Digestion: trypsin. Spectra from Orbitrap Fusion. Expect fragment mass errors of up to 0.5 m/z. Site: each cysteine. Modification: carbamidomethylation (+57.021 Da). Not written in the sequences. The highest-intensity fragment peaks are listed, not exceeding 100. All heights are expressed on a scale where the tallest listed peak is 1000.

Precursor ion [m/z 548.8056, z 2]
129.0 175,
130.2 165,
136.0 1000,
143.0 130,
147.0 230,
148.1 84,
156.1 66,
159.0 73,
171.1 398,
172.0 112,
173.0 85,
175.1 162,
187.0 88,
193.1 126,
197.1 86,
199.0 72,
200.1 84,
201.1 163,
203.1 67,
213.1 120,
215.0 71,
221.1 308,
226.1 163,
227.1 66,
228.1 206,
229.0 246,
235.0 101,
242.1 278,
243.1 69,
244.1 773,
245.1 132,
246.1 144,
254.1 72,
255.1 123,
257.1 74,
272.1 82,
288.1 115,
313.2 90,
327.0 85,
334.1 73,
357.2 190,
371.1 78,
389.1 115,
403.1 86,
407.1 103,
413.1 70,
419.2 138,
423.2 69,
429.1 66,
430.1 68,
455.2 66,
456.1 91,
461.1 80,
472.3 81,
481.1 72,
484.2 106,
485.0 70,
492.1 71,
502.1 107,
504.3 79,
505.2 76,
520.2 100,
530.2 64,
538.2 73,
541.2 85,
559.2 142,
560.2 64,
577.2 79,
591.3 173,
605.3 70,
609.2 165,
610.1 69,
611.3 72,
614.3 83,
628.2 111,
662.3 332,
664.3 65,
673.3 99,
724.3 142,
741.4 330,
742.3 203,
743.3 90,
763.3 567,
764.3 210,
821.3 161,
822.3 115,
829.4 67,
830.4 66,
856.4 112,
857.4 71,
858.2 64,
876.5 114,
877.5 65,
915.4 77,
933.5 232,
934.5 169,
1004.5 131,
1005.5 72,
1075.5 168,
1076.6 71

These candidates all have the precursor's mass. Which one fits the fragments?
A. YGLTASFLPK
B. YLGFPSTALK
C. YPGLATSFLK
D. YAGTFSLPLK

Select A (YGLTASFLPK). Matching the b and y ions to the spectrum gives 11 for A, 5 for B, 6 for C and 5 for D.

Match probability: 0.99
Interpreted peaks:
y1 147.0
a2 193.1
b2-H2O 203.1
b2 221.1
y2-H2O 226.1
y2 244.1
b3 334.1
y3 357.2
a4 407.1
y4 504.3
y5 591.3
y6 662.3
y7 763.3
y7 13C 764.3
y8 876.5
y8 13C 877.5
y9-H2O 915.4
y9 933.5
y9 13C 934.5